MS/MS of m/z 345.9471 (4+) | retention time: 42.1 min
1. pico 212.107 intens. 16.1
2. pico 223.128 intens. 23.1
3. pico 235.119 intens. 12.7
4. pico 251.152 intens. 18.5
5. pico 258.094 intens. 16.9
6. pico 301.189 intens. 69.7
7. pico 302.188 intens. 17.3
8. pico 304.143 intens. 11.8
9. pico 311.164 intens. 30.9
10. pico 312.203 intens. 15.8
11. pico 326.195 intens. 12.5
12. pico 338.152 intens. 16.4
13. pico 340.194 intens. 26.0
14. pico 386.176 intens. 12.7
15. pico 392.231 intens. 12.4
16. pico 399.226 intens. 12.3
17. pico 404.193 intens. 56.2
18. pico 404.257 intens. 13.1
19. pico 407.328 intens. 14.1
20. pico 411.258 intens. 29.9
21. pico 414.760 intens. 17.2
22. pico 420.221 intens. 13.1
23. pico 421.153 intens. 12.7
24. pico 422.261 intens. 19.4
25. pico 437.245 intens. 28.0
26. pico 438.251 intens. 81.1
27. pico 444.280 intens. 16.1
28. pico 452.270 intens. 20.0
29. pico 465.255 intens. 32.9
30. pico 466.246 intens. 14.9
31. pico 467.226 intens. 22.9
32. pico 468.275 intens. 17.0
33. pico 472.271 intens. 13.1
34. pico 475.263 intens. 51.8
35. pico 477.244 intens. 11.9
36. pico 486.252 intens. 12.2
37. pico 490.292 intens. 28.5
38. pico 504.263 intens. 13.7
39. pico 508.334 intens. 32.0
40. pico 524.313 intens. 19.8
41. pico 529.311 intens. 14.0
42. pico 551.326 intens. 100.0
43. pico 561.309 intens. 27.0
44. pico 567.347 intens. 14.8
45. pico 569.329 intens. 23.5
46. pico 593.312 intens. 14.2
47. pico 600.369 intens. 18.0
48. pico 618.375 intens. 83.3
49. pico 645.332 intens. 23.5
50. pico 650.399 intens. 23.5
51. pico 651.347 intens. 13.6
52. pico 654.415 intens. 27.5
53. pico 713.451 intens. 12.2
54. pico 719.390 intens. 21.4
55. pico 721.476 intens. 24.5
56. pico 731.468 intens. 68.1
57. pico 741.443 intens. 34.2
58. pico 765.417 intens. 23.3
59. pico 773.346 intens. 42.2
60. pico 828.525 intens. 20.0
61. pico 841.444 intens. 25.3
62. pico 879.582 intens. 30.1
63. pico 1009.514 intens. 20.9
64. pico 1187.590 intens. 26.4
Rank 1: KQM[+15.9949]VIDVLHPGK
Match confidence: 0.99
Modifications: oxidation on M3
Chemical formula: C61H105N17O17S
Matched intensity: 22%
Residues the ladder does not order: K1-M3, V4-I5, P10-K12
Fragment annotation:
301.189 y3
438.251 y4
551.326 y5
650.399 y6
765.417 y7
404.193 b3
472.271 b8^2

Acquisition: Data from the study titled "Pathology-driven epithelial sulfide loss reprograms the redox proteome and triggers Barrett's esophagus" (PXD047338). The specimen is from Homo sapiens. The proteins had been digested by trypsin. Data acquired on timsTOF Pro 2.